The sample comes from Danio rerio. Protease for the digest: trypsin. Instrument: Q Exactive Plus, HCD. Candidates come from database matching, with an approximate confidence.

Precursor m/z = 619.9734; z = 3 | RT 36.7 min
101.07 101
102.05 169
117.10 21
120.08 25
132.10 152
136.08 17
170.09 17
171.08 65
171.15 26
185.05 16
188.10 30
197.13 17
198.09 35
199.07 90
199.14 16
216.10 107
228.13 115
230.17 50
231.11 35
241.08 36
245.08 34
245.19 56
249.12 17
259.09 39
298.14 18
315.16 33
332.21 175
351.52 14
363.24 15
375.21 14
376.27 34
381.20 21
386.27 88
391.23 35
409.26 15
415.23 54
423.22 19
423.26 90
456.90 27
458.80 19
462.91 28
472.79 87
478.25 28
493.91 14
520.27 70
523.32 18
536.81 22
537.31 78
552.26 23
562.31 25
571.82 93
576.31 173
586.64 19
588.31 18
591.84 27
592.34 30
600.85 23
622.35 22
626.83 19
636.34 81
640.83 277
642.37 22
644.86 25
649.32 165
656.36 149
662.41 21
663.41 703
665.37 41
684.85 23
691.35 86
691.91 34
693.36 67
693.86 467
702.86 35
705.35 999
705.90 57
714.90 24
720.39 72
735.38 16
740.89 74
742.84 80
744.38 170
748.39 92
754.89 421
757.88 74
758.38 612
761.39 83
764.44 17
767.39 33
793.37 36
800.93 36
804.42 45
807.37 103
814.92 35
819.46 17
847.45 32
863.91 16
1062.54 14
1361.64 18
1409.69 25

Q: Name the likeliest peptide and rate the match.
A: (tmt)-EK(tmt)EVES(ph)EDEIL
ID confidence: 99%

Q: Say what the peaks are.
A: 132.10 is y1, 245.19 is y2, 423.26 is b3++, 472.79 is b4++, 537.31 is b5++, 742.84 is b8++, 807.37 is b9++, 863.91 is b10++, 571.82 is b6-H3PO4++, 636.34 is b7-H3PO4++, 693.86 is b8-H3PO4++, 758.38 is b9-H3PO4++, 814.92 is b10-H3PO4++, 102.05 is E immonium, 230.17 is intact tag

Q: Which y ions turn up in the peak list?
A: y1 and y2.

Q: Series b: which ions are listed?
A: b3, b4, b5, b8, b9 and b10.